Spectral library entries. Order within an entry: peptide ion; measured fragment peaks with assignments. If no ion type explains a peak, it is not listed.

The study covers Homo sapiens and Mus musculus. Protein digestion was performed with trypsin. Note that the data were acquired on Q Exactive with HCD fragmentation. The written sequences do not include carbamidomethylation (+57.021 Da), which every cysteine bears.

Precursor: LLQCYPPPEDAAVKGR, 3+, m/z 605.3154
<pre>
568.808:1000 = y11++
520.282:764 = y10++
136.076:682 = Y immonium
175.119:360 = y1+
942.498:284 = y9+
1039.557:269 = y10+
199.181:235 = a2+
471.756:189 = y9++
1136.611:170 = y11+
650.336:135 = y12++
601.380:101 = y6+
716.411:98 = y7+
227.175:88 = b2+
</pre>
Estimated probability: 99%

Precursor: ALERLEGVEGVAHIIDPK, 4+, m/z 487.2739
<pre>
244.166:1000 = y2+
157.134:312 = a2+
147.113:268 = y1+
769.420:268 = b7+
226.155:182 = y2-H2O+
479.261:127 = int(HIID)
185.129:82 = b2+
868.488:68 = b8+
712.401:67 = b6+
322.186:44 = int(AHI)
470.270:43 = b4+
840.489:42 = a8+
1153.620:40 = b11+
365.193:38 = int(GVAH)
</pre>
Estimated probability: 99%

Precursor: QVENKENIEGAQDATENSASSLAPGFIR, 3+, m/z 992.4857
<pre>
589.345:1000 = y5+
947.533:517 = y9+
660.384:452 = y6+
1105.596:283 = y11+
860.498:280 = y8+
1219.640:261 = y12+
1018.569:252 = y10+
288.203:229 = y2+
1449.722:186 = y14+
773.464:169 = y7+
1348.695:103 = y13+
228.134:89 = b2+
728.346:74 = b6+
1195.566:70 = b11-NH3+
1635.787:67 = y16+
315.128:50 = int(AQD)
</pre>
Estimated probability: 99%

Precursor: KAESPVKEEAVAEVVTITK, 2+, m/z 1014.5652
<pre>
462.293:1000 = y4+
248.160:836 = y2+
825.440:777 = b16-H2O++
734.892:672 = b14++ 13C
1005.564:670 = prec-H2O++
734.388:642 = b14++
684.854:624 = b13++
1168.629:484 = b11+
1566.848:478 = b15+
1612.930:474 = y15+
361.245:474 = y3+
1467.768:434 = b14+
783.924:433 = b15++
561.360:408 = y5+
416.214:406 = b4+
834.446:398 = b16++
612.338:392 = b6+
1288.689:387 = y12+
951.021:370 = y18++ 13C
882.483:329 = b17-NH3++
740.433:328 = b7+
850.473:313 = y16++
890.996:288 = b17++
860.511:277 = y8+
881.991:265 = b17-H2O++
941.511:254 = b18++
1069.558:253 = b10+
950.514:248 = y18++
660.430:239 = y6+
1416.802:239 = y13+
1368.708:233 = b13+
329.182:232 = b3+
1667.888:226 = b16+
1159.668:226 = y11+
959.580:226 = y9+
398.206:200 = b4-H2O+
998.517:190 = b9+
300.155:181 = int(EAV)
230.151:176 = y2-H2O+
147.113:174 = y1+
316.186:171 = int(TIT)
1239.661:169 = b12+
1030.615:159 = y10+
</pre>
Estimated probability: 99%